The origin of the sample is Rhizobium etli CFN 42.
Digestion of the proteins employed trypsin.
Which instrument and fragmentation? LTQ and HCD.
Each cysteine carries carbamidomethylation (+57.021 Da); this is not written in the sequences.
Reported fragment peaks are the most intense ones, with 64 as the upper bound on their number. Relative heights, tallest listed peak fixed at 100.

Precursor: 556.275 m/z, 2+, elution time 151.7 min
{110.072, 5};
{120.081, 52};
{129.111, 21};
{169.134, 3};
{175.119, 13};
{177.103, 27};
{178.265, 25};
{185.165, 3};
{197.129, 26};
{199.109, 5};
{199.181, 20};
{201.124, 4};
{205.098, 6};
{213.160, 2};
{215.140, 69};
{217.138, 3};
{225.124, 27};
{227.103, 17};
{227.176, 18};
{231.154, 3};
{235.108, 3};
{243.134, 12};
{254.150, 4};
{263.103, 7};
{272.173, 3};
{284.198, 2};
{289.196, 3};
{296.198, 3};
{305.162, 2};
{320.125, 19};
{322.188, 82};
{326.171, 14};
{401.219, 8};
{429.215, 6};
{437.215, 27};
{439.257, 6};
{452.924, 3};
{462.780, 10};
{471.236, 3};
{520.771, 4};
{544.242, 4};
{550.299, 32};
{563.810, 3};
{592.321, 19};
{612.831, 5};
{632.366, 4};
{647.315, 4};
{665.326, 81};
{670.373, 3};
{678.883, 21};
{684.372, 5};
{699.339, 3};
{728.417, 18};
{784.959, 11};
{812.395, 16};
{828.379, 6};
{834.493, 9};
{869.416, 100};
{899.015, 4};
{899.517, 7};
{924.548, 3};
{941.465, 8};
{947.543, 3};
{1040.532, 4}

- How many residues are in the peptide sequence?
  It contains 9 residues.

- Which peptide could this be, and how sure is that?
  - ELGFDIDFR - confident, 99%

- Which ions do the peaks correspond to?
  120.08 → imm(F)
175.12 → y1
177.10 → int. GF-CO
205.10 → int. GF
215.14 → a2
225.12 → b2-H2O
235.11 → int. FD-CO
243.13 → b2
263.10 → int. FD
305.16 → y2-NH3
320.13 → int. GFD
322.19 → y2
429.22 → b4-H2O
437.22 → y3
544.24 → b5-H2O
550.30 → y4
647.32 → y5-H2O
665.33 → y5
812.40 → y6
869.42 → y7

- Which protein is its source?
  3-dehydroquinate dehydratase (aroQ, B3PXY7), residues 42 to 50.

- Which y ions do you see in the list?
  y1, y2, y3, y4, y5, y6 and y7.